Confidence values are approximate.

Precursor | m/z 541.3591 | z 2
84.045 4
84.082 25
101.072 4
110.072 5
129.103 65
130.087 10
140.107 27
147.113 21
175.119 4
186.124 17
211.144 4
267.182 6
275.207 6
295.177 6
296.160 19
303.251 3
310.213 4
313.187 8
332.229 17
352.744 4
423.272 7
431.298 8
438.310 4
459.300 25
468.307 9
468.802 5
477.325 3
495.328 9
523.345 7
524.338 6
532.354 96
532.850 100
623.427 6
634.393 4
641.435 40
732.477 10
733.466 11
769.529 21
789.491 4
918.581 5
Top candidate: QK[Propionyl]KPLVGKK (strong, 90%)
PTMs: propionylation on K2; Calculated mass: 1080.7019 Da; Cleavages seen: 7 of 8; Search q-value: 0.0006; Measured neutral mass: 1080.704 Da; Order taken from the database: P4-L5
Fragment assignments:
84.045 Imm-Q-NH3
84.082 Imm-K-NH3
101.072 a(1)
129.103 y(1)-H2O
130.087 y(1)-NH3
147.113 y(1)
186.124 internal-GK
211.144 internal-PL
275.207 y(2)
295.177 b(2)-H2O
296.160 b(2)-NH3
310.213 internal-PLV
313.187 b(2)
332.229 y(3)
423.272 b(3)-H2O
431.298 y(4)
438.310 internal-KPLV
459.300 b(8)-H2O++
468.307 b(8)++
477.325 y(8)++
495.328 internal-PLVGK
532.354 precursor-H2O++
532.850 precursor-NH3++
634.393 b(5)-NH3
641.435 y(6)
732.477 b(6)-H2O
733.466 b(6)-NH3
769.529 y(7)
789.491 b(7)-H2O
918.581 b(8)-NH3

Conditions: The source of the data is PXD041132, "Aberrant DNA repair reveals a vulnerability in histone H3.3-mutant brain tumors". Derived from Homo sapiens. Recorded for this sample: strain: U2OS; material: cells (histone gel bands from total extract). Digest: trypsin. How were the spectra acquired? On Q Exactive HF, using HCD.